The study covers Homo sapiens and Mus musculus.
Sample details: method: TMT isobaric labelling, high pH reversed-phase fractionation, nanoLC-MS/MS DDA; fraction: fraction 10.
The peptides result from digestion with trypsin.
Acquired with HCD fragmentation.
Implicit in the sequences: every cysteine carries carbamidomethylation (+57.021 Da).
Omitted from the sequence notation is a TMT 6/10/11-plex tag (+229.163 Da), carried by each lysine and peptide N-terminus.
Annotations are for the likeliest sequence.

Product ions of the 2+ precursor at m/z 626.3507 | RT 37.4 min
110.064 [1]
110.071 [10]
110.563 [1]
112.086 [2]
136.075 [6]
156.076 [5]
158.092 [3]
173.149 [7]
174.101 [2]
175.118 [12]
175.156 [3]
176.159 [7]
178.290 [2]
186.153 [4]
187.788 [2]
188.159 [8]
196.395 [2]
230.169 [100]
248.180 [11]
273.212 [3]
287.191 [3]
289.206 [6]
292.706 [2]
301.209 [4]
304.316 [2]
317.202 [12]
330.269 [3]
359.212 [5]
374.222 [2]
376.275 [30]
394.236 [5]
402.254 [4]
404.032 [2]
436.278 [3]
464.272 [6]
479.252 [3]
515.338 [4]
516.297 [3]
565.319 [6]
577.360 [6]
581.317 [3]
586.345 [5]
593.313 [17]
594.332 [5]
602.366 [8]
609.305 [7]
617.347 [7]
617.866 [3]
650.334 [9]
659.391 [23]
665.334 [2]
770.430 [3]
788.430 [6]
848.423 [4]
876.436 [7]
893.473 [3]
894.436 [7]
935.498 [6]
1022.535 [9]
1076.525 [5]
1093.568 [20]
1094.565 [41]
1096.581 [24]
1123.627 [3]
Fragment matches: 376.275 = y1 +K | 602.366 = y3 +PE | 659.391 = y4 +G | 788.430 = y5 +E | 935.498 = y6 +F | 317.202 = b1 +S | 464.272 = b2 +F | 593.313 = b3 +E | 650.334 = b4 +G | 876.436 = b6 +PE | 770.430 = y5-H2O | 289.206 = a1 | 436.278 = a2 | 565.319 = a3 | 617.347 = precursor-H2O++ | 230.169 = cleaved tag
Candidate: SFEGPEK, probable
Calculated mass: 1250.6912 Da
Precursor error: -3.5 ppm
Explained intensity: 47%
Backbone bonds with an ion: 5 of 6
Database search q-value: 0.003
Neutral mass: 1250.687 Da
Specificity: one end was not made by the enzyme
Order not shown by the fragments: P5-E6